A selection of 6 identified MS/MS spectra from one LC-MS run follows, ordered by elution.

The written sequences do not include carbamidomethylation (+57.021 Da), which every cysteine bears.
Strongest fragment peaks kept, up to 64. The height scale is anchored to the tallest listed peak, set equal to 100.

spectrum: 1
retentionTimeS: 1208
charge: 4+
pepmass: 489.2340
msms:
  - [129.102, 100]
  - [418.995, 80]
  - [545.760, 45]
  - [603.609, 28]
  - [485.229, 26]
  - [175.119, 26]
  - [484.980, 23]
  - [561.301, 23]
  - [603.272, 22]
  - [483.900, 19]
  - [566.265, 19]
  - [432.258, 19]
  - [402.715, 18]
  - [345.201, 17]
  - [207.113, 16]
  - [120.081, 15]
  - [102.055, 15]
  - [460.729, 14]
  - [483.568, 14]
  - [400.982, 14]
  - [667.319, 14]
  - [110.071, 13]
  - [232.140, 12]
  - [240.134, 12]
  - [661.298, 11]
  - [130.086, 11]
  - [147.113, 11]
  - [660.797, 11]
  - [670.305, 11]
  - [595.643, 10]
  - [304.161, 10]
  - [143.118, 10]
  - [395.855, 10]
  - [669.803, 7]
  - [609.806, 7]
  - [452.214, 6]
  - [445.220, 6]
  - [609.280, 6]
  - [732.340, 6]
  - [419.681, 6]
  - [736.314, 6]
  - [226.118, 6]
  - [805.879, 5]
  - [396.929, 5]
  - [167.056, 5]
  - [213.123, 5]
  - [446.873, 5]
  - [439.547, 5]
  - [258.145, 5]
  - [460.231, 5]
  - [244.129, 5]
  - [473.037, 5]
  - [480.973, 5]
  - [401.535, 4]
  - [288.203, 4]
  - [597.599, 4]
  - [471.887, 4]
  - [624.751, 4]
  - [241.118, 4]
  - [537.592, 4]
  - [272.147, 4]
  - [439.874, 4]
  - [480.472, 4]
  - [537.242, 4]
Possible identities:
1. KESFEDKGNN[+0.9840]DKEKER (strong)
2. KESFEDKGN[+0.9840]NDKEKER (very weak)
Fragment ions for the first candidate:
545.760: y9 2+
485.229: p-NH3 4+ iso1
175.119: y1
484.980: p-NH3 4+
561.301: y4
603.272: b5-H2O
566.265: y14 3+
432.258: y3
402.715: y6 2+
345.201: y5 2+
120.081: imm F
102.055: imm E
667.319: y11 2+
240.134: b2-H2O
304.161: y2
609.806: y10 2+
452.214: b8-H2O 2+
445.220: y11 3+
609.280: y15 3+
736.314: b6
258.145: b2
460.231: y7 2+
624.751: b11-NH3 2+
241.118: b2-NH3
272.147: y4-H2O 2+
537.242: y9-NH3 2+

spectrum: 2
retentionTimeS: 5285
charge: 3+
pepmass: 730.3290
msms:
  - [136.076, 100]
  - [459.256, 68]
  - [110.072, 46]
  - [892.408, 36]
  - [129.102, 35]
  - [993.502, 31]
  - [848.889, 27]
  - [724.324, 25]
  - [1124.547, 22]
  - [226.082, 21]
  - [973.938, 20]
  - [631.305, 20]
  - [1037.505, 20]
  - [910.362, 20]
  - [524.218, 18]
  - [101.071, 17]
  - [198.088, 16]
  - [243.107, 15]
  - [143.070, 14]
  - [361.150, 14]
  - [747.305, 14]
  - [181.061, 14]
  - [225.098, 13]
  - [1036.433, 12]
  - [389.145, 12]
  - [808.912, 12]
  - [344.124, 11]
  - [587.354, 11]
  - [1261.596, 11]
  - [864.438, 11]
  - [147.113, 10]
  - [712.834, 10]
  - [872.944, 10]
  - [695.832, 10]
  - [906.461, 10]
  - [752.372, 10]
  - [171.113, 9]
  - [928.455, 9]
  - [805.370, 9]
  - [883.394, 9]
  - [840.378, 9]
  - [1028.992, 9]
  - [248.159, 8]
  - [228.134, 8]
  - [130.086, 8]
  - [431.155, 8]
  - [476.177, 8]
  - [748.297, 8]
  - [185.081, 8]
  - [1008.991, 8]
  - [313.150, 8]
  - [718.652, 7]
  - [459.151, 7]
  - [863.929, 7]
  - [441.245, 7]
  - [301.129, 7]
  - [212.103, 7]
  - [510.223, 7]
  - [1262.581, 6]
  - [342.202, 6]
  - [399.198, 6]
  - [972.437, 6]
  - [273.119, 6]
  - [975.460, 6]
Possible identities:
1. QNYSSNAYHMSSTMKPNTK (very strong)
Fragment ions:
136.076: imm Y
459.256: y4
110.072: imm H
892.408: y16 2+
129.102: y1-H2O
993.502: y9
848.889: y15 2+
724.324: p-H2O 3+
1124.547: y10
226.082: b2-NH3
973.938: y17 2+
631.305: y11 2+
910.362: b8-H2O
524.218: b9-H2O 2+
101.071: a1
243.107: b2
747.305: b7-H2O
225.098: b2-H2O
389.145: b3-NH3
587.354: y5
1261.596: y11
147.113: y1
712.834: y12 2+
906.461: y8
805.370: y14 2+
883.394: y16-H2O 2+
840.378: y15-NH3 2+
248.159: y2
130.086: y1-NH3
476.177: b4-NH3
748.297: b7-NH3
313.150: internal-PNT
441.245: y4-H2O
301.129: internal-YH
212.103: internal-PN
273.119: internal-SNA

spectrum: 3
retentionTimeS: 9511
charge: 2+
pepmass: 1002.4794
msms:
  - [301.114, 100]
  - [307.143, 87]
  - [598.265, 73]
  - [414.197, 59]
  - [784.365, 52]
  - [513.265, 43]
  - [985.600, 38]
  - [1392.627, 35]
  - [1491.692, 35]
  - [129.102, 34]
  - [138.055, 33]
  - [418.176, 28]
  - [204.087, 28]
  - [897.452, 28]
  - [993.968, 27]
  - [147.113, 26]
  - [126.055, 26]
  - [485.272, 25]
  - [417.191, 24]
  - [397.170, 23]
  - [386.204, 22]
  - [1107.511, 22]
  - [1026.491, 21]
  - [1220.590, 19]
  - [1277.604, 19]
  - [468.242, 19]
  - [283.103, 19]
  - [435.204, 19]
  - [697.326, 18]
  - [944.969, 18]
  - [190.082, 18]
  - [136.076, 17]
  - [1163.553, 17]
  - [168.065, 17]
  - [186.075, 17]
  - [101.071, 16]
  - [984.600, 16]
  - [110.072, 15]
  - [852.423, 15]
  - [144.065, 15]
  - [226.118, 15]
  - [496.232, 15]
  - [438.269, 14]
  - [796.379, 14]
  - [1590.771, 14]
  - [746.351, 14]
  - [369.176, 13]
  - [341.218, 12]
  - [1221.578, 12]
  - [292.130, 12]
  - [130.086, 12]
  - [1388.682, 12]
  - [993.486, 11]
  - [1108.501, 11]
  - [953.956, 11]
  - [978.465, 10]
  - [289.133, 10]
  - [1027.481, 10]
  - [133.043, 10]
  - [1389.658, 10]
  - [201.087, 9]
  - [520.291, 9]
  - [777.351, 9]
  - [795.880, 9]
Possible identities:
1. N[+0.9840]GQLVVDNHEISVYQCK (very strong)
Fragment ions:
301.114: b3
307.143: y2
598.265: y4
414.197: b4
784.365: y6
513.265: b5
1392.627: y11
1491.692: y12
129.102: y1-H2O
418.176: y3-NH3
897.452: y7
993.968: p-NH3 2+
147.113: y1
485.272: a5
417.191: y3-H2O
397.170: b4-NH3
386.204: a4
1107.511: b10
1026.491: y8
1220.590: b11
1277.604: y10
283.103: b3-H2O
435.204: y3
697.326: y5
944.969: y16 2+
136.076: imm Y
1163.553: y9
101.071: imm Q
110.072: imm H
852.423: y14 2+
496.232: b5-NH3
796.379: y13 2+ iso1
1590.771: y13
746.351: y12 2+
341.218: internal-QLV
292.130: internal-YQ
130.086: y1-NH3
1388.682: b13-H2O
993.486: p-H2O 2+
978.465: b9
289.133: y2-H2O
133.043: imm C(cam)
1389.658: b13-NH3
795.880: y13 2+

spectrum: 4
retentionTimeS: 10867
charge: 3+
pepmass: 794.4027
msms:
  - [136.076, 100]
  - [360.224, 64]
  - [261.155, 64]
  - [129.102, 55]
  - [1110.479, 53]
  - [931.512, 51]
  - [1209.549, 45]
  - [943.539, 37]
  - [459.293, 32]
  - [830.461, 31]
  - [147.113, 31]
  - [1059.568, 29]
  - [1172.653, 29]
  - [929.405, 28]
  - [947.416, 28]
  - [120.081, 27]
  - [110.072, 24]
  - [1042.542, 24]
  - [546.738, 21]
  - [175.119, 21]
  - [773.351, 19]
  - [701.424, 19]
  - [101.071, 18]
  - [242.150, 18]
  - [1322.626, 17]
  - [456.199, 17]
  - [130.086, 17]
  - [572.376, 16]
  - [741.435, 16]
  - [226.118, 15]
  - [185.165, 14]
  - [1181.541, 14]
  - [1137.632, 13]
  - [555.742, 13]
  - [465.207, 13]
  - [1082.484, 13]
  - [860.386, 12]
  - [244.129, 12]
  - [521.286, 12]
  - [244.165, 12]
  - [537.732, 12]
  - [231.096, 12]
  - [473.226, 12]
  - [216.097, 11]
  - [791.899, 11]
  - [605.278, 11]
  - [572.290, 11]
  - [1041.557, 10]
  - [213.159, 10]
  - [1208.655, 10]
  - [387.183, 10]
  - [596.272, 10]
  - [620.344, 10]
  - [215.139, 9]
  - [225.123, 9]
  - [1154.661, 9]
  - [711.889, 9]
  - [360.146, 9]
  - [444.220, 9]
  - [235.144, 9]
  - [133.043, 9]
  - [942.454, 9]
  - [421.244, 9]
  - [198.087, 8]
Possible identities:
1. GRTQ[+0.9840]GGSQSSYVLQTEELVVNK (strong)
2. GRTQGGSQ[+0.9840]SSYVLQTEELVVNK (very weak)
Fragment ions for the first candidate:
136.076: imm Y
360.224: y3
261.155: y2
129.102: y1-H2O
1110.479: b11
931.512: y8
1209.549: b12
459.293: y4
830.461: y7
147.113: y1
1059.568: y9
1172.653: y10
929.405: b10-H2O
947.416: b10
1042.542: y9-NH3
546.738: b11-H2O 2+
773.351: b8
701.424: y6
101.071: imm Q
242.150: internal-LQ
1322.626: b13
130.086: y1-NH3
572.376: y5
185.165: internal-VL-CO
555.742: b11 2+
465.207: b10-H2O 2+
1082.484: a11
860.386: b9
244.129: y2-NH3
521.286: y9-H2O 2+
231.096: internal-TQ[+0.9840]
473.226: internal-TEEL
216.097: internal-SQ
605.278: b12 2+
1041.557: y9-H2O
213.159: internal-VL
387.183: b8 2+
596.272: b12-H2O 2+
444.220: b4
198.087: internal-SQ-H2O

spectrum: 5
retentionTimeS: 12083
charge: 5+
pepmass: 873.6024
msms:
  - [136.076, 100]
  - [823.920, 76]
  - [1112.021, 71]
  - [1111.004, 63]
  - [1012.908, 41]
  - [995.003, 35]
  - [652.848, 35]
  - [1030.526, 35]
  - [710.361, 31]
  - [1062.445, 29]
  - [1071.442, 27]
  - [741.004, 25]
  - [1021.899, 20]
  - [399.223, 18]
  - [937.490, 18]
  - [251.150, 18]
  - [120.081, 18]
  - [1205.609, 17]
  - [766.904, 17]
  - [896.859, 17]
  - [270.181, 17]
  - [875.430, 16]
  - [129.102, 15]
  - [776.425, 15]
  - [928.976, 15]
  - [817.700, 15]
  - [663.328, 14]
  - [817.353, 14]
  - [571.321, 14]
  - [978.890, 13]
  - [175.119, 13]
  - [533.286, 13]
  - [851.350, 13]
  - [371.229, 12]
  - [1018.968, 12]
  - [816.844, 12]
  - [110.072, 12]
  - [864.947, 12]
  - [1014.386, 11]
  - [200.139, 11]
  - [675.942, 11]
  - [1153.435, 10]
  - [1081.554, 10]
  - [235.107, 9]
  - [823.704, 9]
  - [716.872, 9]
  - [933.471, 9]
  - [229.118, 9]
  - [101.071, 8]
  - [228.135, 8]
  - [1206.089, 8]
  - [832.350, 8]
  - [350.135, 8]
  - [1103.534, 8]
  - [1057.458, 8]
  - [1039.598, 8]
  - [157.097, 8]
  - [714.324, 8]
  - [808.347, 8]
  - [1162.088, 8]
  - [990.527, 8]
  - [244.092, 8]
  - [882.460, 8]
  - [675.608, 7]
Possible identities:
1. VGDTEGEYHRASSENCYSVYADQVNIDYLMNRPQNLR (strong)
Fragment ions:
136.076: imm Y
823.920: y13 2+
1012.908: b18-H2O 2+
995.003: y16 2+
652.848: y10 2+
1030.526: y17 2+
710.361: y11 2+
1062.445: b19-H2O 2+
1071.442: b19 2+
1021.899: b18 2+
937.490: y15 2+
766.904: y12 2+
896.859: b16 2+
129.102: a2
928.976: y15-NH3 2+
817.353: b15 2+ iso1
571.321: y9 2+
175.119: y1
851.350: b8
816.844: b15 2+
110.072: imm H
864.947: y14-NH3 2+
200.139: internal-QV-CO
235.107: internal-YA
229.118: internal-ID
101.071: imm Q
228.135: internal-QV
350.135: internal-GEY
1103.534: y18-NH3 2+
157.097: b2
808.347: b15-NH3 2+
244.092: internal-EN

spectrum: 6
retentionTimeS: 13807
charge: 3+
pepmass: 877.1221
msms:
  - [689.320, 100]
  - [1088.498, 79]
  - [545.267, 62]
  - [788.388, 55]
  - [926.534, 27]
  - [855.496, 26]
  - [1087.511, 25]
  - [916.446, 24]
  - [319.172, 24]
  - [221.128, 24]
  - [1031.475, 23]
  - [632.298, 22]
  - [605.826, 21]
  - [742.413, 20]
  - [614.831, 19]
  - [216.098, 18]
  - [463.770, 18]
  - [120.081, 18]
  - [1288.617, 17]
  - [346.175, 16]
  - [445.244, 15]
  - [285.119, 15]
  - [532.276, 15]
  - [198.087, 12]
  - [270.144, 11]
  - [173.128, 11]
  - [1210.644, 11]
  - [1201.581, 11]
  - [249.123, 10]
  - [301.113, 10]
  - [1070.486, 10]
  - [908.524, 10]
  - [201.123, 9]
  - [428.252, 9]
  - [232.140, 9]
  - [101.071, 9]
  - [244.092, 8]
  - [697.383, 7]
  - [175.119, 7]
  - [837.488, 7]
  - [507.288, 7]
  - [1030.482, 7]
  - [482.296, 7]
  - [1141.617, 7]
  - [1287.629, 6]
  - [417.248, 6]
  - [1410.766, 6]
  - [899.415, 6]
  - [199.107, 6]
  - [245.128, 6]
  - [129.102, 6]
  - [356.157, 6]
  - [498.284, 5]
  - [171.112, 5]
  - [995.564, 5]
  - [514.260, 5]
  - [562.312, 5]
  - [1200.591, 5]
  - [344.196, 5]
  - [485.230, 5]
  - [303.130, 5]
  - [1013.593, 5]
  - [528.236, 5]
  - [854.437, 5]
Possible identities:
1. TPFVSPLLASQSLSIGN[+0.9840]QVGSPESGR (very strong)
Fragment ions:
689.320: y7
1088.498: y11
545.267: y5
788.388: y8
926.534: b9
855.496: b8
916.446: y9
319.172: y3
1031.475: y10
632.298: y6
742.413: b7
216.098: y4-NH3 2+
120.081: imm F
1288.617: y13
346.175: b3
445.244: b4
285.119: internal-SQS-H2O
532.276: b5
173.128: internal-SL-CO
1210.644: b12-H2O
1201.581: y12
301.113: internal-GN[+0.9840]Q
1070.486: y11-H2O
908.524: b9-H2O
201.123: internal-SL
232.140: y2
101.071: imm Q
244.092: internal-N[+0.9840]Q
175.119: y1
837.488: b8-H2O
482.296: internal-PLLAS
1141.617: b11
417.248: a4
1410.766: b14-H2O
899.415: y9-NH3
199.107: b2
245.128: internal-PF
171.112: a2
995.564: b10-H2O
514.260: b5-H2O
344.196: internal-PFV
303.130: internal-SQS
528.236: y5-NH3

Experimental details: Organism(s): Homo sapiens. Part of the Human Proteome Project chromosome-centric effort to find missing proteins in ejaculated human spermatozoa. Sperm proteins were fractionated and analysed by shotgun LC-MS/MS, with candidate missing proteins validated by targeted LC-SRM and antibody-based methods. Sample conditions: material: ejaculated spermatozoa. Digestion: trypsin. The technique used to fragment the peptides was HCD.